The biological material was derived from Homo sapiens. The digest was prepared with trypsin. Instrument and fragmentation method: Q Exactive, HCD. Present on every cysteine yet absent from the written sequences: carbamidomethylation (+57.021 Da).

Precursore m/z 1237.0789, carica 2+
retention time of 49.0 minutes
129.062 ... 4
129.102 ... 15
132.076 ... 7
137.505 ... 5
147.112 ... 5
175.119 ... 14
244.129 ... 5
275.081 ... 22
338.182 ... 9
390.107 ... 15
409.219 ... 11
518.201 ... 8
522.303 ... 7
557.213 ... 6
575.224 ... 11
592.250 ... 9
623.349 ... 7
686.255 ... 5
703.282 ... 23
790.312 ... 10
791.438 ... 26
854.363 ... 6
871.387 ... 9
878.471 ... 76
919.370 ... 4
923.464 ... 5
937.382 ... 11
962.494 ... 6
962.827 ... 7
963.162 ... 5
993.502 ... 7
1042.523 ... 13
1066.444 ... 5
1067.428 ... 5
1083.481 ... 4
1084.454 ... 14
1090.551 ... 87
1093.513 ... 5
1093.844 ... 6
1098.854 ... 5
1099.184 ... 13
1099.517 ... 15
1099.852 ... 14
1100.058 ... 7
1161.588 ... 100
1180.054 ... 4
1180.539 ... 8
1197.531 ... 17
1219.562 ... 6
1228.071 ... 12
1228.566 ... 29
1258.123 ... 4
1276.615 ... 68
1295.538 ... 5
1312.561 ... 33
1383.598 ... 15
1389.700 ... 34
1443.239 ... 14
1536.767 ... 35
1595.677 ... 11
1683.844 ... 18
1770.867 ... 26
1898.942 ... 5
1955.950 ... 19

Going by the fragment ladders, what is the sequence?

The precursor at m/z 1237.0789 with charge 2+ has a neutral mass of 2472.143 Da.

y ladder, starting at 19.018 for water plus a proton, read from the C-terminus:
y1 175.119: +156.101 = R
y2 338.182: +163.063 = Y
y3 409.219: +71.037 = A
y4 522.303: +113.084 = L/I
y5 623.349: +101.046 = T
y7 791.438: +168.089 = a gap that may be A + P (this step gives no order)
y8 878.471: +87.033 = S
y9 993.502: +115.031 = D
y10 1090.551: +97.049 = P
y11 1161.588: +71.037 = A
y12 1276.615: +115.027 = D
y13 1389.700: +113.085 = L/I
y14 1536.767: +147.067 = F
y15 1683.844: +147.077 = F
y16 1770.867: +87.023 = S
y17 1898.942: +128.075 = Q
y18 1955.950: +57.008 = G
How far from the last y ion to MH+? 517.20 = an unread stretch

Take a proton (1.007) as the start and read the b series from the N-terminus:
b2 275.081: +274.074 = a gap that may be C(+57.02) + N (this step gives no order)
b3 390.107: +115.026 = D
b4 518.201: +128.094 = K
b5 575.224: +57.023 = G
b6 703.282: +128.058 = Q
b7 790.312: +87.030 = S
b8 937.382: +147.070 = F
b9 1084.454: +147.072 = F
b10 1197.531: +113.077 = L/I
b11 1312.561: +115.030 = D
b12 1383.598: +71.037 = A
b14 1595.677: +212.079 = a gap that may be D + P (this step gives no order)

These singly charged ions give only part of the sequence: [274.074 Da]DKGQSFFLDAPDS[168.089 Da]TLAYR. L is written for L/I.

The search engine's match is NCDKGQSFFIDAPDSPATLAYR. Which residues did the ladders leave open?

NC(cam) weighs 274.074, for the gap of 274.074.
PA weighs 168.090, for the gap of 168.089.
Its calculated mass is 2472.138 Da, and the precursor gives 2472.143.

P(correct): 99%
Interpreted peaks: 175.12 (y1); 244.13 (internal-DK); 275.08 (b2); 338.18 (y2); 390.11 (b3); 409.22 (y3); 518.20 (b4); 522.30 (y4); 557.21 (b5-H2O); 575.22 (b5); 623.35 (y5); 686.26 (b6-NH3); 703.28 (b6); 790.31 (b7); 791.44 (y7); 878.47 (y8); 919.37 (b8-H2O); 937.38 (b8); 993.50 (y9); 1042.52 (y19 2+); 1066.44 (b9-H2O); 1067.43 (b9-NH3); 1084.45 (b9); 1090.55 (y10); 1161.59 (y11); 1180.05 (y21 2+); 1197.53 (b10); 1228.07 (precursor-H2O 2+); 1228.57 (precursor-NH3 2+); 1276.62 (y12); 1295.54 (b11-NH3); 1312.56 (b11); 1383.60 (b12); 1389.70 (y13); 1536.77 (y14); 1595.68 (b14); 1683.84 (y15); 1770.87 (y16); 1898.94 (y17); 1955.95 (y18)